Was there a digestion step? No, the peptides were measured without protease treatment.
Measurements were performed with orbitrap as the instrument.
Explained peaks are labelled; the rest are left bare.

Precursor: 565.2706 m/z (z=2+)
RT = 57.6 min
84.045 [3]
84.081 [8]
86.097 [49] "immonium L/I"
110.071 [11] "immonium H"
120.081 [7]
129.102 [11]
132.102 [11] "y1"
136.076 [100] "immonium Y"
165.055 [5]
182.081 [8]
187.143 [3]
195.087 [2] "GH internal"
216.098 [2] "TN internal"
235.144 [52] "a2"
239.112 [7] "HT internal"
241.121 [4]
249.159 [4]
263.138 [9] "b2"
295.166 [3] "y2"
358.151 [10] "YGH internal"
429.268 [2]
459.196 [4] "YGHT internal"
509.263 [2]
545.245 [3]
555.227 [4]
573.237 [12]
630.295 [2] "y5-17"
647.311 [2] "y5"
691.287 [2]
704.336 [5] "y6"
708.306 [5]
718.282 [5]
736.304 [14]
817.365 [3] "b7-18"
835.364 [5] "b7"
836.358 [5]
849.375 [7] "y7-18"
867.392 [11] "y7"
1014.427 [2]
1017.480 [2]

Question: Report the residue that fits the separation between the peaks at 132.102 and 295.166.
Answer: gap=163.064; residue=tyrosine (Y); residue mass=163.063

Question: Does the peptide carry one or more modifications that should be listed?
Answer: No.

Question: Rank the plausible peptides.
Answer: {"VYYGHTNYI": 0.99}

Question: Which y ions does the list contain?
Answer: y1, y2, y5, y6 and y7.